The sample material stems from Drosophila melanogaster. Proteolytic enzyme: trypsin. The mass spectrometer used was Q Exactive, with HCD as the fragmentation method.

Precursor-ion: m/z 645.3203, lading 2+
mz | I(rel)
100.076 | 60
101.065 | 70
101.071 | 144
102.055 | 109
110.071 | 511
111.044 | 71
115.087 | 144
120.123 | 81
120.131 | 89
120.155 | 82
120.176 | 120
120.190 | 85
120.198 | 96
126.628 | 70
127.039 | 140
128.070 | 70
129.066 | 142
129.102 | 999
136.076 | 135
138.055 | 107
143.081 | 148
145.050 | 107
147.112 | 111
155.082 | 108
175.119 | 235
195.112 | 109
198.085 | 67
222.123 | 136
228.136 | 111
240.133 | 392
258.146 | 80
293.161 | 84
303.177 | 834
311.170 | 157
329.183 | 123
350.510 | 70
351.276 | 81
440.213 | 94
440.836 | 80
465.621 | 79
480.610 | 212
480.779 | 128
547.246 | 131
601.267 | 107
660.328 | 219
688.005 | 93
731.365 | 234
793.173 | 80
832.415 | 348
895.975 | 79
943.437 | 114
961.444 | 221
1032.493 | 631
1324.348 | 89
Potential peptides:
#1 EKAETALEDQR [near certain]
PTMs: none; Elemental formula: C52H88N16O22; Calculated monoisotopic mass: 1288.6259 Da; Error: +0.1 ppm; Intensity explained: 42%; Bonds covered: 8 of 10; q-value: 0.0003; Source protein: FI01414p (Mtr3, Q9VW53); Organism: Drosophila melanogaster
Peak identities: 175.119 (y1), 303.177 (y2), 547.246 (y4), 660.328 (y5), 731.365 (y6), 832.415 (y7), 1032.493 (y9), 258.146 (b2), 329.183 (b3), 943.437 (y8-H2O), 240.133 (b2-H2O), 311.170 (b3-H2O), 440.213 (b4-H2O), 102.055 (a1), 101.071 (imm. Q)